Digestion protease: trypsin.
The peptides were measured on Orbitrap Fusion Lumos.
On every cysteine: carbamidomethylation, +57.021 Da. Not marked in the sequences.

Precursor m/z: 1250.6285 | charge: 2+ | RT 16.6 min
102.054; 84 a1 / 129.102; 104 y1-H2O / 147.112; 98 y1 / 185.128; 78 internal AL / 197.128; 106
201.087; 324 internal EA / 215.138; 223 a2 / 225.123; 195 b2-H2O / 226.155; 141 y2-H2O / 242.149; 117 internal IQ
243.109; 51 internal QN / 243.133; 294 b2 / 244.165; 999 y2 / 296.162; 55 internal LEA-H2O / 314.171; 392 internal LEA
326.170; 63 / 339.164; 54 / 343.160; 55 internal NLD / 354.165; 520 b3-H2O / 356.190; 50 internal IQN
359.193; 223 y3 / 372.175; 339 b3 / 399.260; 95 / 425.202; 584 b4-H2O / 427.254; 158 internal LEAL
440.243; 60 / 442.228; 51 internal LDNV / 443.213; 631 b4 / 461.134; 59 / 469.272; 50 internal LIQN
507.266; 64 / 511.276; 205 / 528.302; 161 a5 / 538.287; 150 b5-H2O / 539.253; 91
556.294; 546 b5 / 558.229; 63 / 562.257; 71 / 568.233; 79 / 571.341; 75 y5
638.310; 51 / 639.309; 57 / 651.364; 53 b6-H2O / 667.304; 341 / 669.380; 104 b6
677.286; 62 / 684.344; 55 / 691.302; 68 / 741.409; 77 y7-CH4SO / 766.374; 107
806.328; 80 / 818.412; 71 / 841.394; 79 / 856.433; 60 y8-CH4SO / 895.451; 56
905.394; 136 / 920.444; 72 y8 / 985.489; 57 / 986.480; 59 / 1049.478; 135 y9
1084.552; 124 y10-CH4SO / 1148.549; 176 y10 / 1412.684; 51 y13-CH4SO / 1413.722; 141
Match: ELEALIQNLDNVVEDSM[Oxidation]LVDPK (confidence 99%)
Error: +0.4 ppm | Share of listed intensity explained: 76% | Measured neutral mass: 2499.242 Da